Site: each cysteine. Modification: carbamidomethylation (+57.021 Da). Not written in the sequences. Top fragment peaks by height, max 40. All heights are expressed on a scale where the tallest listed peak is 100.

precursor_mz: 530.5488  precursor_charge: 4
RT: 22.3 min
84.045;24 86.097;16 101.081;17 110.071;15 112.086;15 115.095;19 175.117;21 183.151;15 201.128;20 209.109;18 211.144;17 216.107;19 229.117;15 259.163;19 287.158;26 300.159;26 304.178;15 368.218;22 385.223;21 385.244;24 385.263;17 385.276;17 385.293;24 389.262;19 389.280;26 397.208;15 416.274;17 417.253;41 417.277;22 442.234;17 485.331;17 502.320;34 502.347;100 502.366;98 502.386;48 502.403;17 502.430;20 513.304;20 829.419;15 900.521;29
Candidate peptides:
* AAVEALQSQALHATSQQPLR | 0.90
Theoretical neutral mass: 2118.1182 Da
Matched intensity: 20%
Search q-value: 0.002
Observed mass: 2118.166 Da
Order taken from the database: A1-A5, L6-H12, A13-Q16, P18-L19
Fragment matches:
84.045;24[immonium E-H2O] 86.097;16[immonium L/I] 101.081;17[none] 110.071;15[immonium H] 112.086;15[immonium R-NH3] 115.095;19[none] 175.117;21[y1] 183.151;15[none] 201.128;20[none] 209.109;18[none] 211.144;17[none] 216.107;19[none] 229.117;15[none] 259.163;19[none] 287.158;26[none] 300.159;26[none] 304.178;15[none] 368.218;22[y3-NH3] 385.223;21[none] 385.244;24[none] 385.263;17[y3] 385.276;17[none] 385.293;24[none] 389.262;19[none] 389.280;26[none] 397.208;15[none] 416.274;17[none] 417.253;41[none] 417.277;22[none] 442.234;17[b5] 485.331;17[none] 502.320;34[none] 502.347;100[none] 502.366;98[none] 502.386;48[none] 502.403;17[none] 502.430;20[none] 513.304;20[y4] 829.419;15[none] 900.521;29[y8]

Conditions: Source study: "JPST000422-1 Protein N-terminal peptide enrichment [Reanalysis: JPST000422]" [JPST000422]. Development of CHAMP, a method enriching protein N-terminal peptides by TrypN digestion followed by strong cation exchange chromatography without chemical derivatization. These runs are gradient SCX fractions of TrypN-digested HEK293T cell lysate peptides, each analysed by nanoLC-MS/MS to map where N-terminal and internal peptides elute. HEK293T lysate in PTS buffer, TrypN digestion, SDB StageTip desalting; SCX HPLC (BioIEX) KCl gradient at pH 2.6, 1-min fractions; C18 nanoLC-MS/MS on Orbitrap Fusion Lumos, HCD top10. Sample conditions: run type: fraction series; organism: Homo sapiens; strain: HEK293T; material: cells; extract: TrypN digest, SCX salt gradient fractionation; fraction: SCX fraction 26. Proteins were digested with trypsin. Acquired on Orbitrap Fusion Lumos.